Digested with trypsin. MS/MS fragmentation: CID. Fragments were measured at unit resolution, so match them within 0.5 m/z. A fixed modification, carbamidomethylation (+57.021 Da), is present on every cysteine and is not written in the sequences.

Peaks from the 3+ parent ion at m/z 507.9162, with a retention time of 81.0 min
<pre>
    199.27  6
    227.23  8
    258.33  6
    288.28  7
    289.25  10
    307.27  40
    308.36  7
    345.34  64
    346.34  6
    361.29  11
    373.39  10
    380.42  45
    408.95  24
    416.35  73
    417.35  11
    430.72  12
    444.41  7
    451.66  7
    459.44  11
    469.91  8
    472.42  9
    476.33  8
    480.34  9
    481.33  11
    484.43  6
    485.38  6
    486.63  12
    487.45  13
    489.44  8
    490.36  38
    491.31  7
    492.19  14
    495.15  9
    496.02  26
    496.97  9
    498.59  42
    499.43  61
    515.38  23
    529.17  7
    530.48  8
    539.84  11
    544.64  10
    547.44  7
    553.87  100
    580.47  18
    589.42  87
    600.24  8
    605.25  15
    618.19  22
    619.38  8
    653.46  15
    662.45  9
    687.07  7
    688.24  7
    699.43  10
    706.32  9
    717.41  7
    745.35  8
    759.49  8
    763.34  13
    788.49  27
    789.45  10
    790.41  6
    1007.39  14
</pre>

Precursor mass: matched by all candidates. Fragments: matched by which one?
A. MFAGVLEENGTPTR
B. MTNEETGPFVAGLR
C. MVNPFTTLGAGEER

B fits best. A count of matched b and y ions gives 2 for A, 15 for B and 5 for C.

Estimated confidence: 0.99
Assigned peaks: {"y5(2+)": 258.33, "y2": 288.28, "y3": 345.34, "b7-H2O(2+)": 373.39, "y7(2+)": 380.42, "y8(2+)": 408.95, "y4": 416.35, "y4 iso1": 417.35, "b8(2+)": 430.72, "y9(2+)": 459.44, "b4": 476.33, "y5": 515.38, "b10(2+)": 553.87, "b11-H2O(2+)": 580.47, "b11(2+)": 589.42, "b5": 605.25, "y6": 662.45, "y13-H2O(2+)": 687.07, "b6-H2O": 688.24, "b6": 706.32, "b7-H2O": 745.35, "y7": 759.49, "b7": 763.34, "b9": 1007.39}